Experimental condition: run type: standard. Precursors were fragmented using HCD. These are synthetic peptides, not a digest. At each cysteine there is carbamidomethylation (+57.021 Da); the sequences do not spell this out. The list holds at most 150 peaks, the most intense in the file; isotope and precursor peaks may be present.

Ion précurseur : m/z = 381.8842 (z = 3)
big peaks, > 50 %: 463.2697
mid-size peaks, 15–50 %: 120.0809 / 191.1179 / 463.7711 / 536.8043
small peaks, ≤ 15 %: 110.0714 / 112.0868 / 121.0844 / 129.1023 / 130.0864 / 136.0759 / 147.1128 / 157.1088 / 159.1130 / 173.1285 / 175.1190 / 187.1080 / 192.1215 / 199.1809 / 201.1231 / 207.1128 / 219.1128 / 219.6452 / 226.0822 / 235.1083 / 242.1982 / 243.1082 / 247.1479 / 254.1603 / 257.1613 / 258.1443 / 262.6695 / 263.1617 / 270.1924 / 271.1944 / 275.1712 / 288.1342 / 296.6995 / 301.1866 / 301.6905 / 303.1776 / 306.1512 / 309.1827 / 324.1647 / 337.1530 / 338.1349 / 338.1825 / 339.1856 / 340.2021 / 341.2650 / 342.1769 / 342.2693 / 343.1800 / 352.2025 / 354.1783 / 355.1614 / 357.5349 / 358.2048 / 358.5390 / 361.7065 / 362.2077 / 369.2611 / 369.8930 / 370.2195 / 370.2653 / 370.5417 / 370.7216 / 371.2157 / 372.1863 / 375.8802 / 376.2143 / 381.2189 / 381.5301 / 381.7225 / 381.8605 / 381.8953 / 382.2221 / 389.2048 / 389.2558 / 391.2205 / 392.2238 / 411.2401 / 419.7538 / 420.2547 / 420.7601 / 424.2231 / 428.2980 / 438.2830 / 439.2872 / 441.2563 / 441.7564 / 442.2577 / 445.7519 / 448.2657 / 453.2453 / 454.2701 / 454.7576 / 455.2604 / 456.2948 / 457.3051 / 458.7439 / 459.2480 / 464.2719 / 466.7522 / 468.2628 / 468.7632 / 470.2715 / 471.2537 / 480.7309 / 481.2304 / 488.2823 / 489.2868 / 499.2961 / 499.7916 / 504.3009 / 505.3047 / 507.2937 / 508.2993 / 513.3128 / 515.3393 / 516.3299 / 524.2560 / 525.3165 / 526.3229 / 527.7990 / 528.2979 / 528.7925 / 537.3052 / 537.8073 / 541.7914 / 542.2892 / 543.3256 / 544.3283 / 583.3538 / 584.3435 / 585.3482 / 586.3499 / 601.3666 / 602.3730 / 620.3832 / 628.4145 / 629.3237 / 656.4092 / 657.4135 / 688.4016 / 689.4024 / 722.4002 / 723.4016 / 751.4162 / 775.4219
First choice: AFSVHGRLTR (firm)
Mods: none
Elemental formula: C50H82N18O13
Precursor mass error: -0.1 ppm
Share of listed intensity explained: 68%
Backbone bonds with an ion: 6 of 9
Observed mass: 1142.631 Da
Order not shown by the fragments: G6-T9
Peak annotations:
| m/z | ion |
|---|---|
| 175.1190 | y1+ +R |
| 301.6905 | y5++ |
| 370.2195 | y6++ +H |
| 419.7538 | y7++ +V |
| 463.2697 | y8++ +S |
| 309.1827 | y8+++ |
| 536.8043 | y9++ +F |
| 358.2048 | y9+++ |
| 219.1128 | b2+ +AF |
| 157.1088 | y1-H2O+ |
| 585.3482 | y5-NH3+ |
| 722.4002 | y6-NH3+ |
| 361.7065 | y6-NH3++ |
| 411.2401 | y7-NH3++ |
| 454.7576 | y8-NH3++ |
| 527.7990 | y9-H2O++ |
| 288.1342 | b3-H2O+ |
| 524.2560 | b5-H2O+ |
| 191.1179 | a2+ |
| 375.8802 | p-H2O+++ |
| 159.1130 | internal SV-CO |
| 187.1080 | internal SV |
| 207.1128 | internal FS-CO |
| 235.1083 | internal FS |
| 242.1982 | internal RL-CO |
| 270.1924 | internal RL |
| 324.1647 | internal SVH |
| 464.2719 | internal HGRL |
| 110.0714 | imm H |
| 112.0868 | imm R-NH3 |
| 120.0809 | imm F |
| 121.0844 | imm F M+1 |
| 192.1215 | a2+ M+1 |
| 271.1944 | internal RL M+1 |
| 358.5390 | y9+++ M+1 |
| 362.2077 | y6-NH3++ M+1 |
| 370.7216 | y6++ M+1 |
| 376.2143 | p-H2O+++ M+1 |
| 420.2547 | y7++ M+1 |
| 420.7601 | y7++ M+2 |
| 455.2604 | y8-NH3++ M+1 |
| 463.7711 | y8++ M+1 |
| 528.2979 | y9-H2O++ M+1 |
| 537.3052 | y9++ M+1 |
| 537.8073 | y9++ M+2 |
| 586.3499 | y5-NH3+ M+1 |
| 723.4016 | y6-NH3+ M+1 |